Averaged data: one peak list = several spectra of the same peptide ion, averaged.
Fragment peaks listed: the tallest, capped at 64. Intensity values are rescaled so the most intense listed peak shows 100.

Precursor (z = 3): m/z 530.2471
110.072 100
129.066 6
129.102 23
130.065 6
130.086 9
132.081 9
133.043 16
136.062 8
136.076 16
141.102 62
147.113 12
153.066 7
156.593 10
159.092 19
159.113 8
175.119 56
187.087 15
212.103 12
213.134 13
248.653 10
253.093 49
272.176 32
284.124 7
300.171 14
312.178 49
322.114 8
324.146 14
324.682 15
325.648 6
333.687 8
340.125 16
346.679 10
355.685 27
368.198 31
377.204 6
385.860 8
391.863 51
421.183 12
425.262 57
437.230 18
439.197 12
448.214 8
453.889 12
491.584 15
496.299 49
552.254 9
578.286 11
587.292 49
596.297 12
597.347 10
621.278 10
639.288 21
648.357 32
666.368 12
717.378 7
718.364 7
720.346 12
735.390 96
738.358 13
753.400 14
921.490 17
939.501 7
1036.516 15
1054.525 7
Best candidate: LWHDSVSS(+79.97)TALHR
Conf.: good
Other contenders: LWHDSVS(+79.97)STALHR - speculative
Elemental formula: C66H102N21O23P
Monoisotopic mass: 1587.7195 Da
Intensity explained: 51%
Stretches of unproven order: L1-W2, S7-S8
Fragment ions, assuming the first: imm. H = 110.072; y2++ = 156.593; imm. W = 159.092; y1 = 175.119; y3++ = 213.134; y4++ = 248.653; int HD = 253.093; a2 = 272.176; b2 = 300.171; y2 = 312.178; int HDS-H2O = 322.114; int WH = 324.146; y6-H3PO4++ = 333.687; int HDS = 340.125; y7-H3PO4++ = 377.204; y3 = 425.262; b3 = 437.230; int HDSV = 439.197; y4 = 496.299; b4 = 552.254; y11-H3PO4++ = 596.297; y5 = 597.347; b5-H2O = 621.278; b5 = 639.288; y6-H3PO4 = 666.368; b6-H2O = 720.346; b6 = 738.358; y7-H3PO4 = 753.400; y9-H3PO4 = 939.501; y10-H3PO4 = 1054.525

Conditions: The sample originates from Escherichia coli. The fragmentation method was HCD.